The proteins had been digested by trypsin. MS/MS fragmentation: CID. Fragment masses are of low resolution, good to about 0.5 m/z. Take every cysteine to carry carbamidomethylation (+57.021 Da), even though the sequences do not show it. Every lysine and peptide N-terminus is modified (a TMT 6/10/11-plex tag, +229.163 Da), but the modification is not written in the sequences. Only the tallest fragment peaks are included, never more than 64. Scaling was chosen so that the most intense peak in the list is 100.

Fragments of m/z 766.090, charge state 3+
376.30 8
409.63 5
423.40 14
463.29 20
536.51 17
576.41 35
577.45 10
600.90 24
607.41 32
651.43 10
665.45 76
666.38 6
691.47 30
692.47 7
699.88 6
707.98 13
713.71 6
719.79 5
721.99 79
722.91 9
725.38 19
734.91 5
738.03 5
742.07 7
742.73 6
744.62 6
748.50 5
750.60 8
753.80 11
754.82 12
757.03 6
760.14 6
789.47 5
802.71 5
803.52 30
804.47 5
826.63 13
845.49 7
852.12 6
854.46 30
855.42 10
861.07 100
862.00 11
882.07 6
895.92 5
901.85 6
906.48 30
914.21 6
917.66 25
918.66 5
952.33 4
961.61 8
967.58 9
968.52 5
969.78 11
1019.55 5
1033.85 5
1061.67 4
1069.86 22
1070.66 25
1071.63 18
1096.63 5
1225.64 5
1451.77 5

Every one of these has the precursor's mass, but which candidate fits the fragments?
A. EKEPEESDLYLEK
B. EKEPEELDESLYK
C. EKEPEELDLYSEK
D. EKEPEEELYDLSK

Candidate D. b and y ions with a match: 10 for A, 10 for B, 10 for C and 20 for D.

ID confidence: near certain, 99%
Marked peaks: 861.07: b10^2; 721.99: b8^2; 665.45: b7^2; 576.41: y3; 691.47: y4; 803.52: b9^2; 854.46: y5; 917.66: b11^2; 600.90: b6^2; 463.29: y2; 536.51: b5^2; 423.40: b3^2; 969.78: y12^2; 577.45: y3 isotope; 855.42: y5 isotope; 967.58: y6; 376.30: y1; 845.49: b3; 692.47: y4 isotope; 760.14: precursor-18^3; 852.12: b10-18^2; 1225.64: y8; 1451.77: y10; 1096.63: y7; 968.52: y6 isotope